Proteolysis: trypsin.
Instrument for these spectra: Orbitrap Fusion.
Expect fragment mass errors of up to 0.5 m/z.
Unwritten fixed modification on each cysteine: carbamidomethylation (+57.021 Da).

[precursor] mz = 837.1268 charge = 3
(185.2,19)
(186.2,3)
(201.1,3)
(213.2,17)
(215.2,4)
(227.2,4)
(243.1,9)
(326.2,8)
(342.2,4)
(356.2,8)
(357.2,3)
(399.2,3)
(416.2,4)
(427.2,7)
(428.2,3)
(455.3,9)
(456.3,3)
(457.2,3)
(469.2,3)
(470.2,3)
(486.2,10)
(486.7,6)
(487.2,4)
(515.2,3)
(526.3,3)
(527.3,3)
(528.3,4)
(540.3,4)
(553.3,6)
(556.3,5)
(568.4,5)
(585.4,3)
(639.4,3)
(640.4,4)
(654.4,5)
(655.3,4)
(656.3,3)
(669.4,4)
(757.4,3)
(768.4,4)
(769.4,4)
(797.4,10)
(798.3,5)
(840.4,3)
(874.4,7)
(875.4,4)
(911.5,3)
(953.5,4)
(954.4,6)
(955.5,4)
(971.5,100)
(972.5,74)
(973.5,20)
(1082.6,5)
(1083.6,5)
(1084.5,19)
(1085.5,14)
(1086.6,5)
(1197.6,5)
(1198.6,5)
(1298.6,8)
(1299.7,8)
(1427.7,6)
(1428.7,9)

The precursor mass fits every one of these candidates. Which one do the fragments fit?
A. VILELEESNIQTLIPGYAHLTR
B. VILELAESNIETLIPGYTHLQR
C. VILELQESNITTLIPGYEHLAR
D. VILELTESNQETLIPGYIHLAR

B, sequence VILELAESNIETLIPGYTHLQR. Matched b and y ions: 6 for A, 17 for B, 6 for C and 7 for D.

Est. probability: 99%
Peak annotations: 185.2 a2, 213.2 b2, 326.2 b3, 399.2 y3-NH3, 416.2 y3, 455.3 b4, 456.3 b4 13C, 486.2 y8++, 553.3 y4, 568.4 b5, 639.4 b6, 654.4 y5, 768.4 b7, 874.4 y7, 875.4 y7 13C, 953.5 y8-H2O, 954.4 y8-NH3, 955.5 y8-NH3 13C, 971.5 y8, 972.5 y8 13C, 1082.6 b10, 1084.5 y9, 1085.5 y9 13C, 1197.6 y10, 1298.6 y11, 1299.7 y11 13C, 1427.7 y12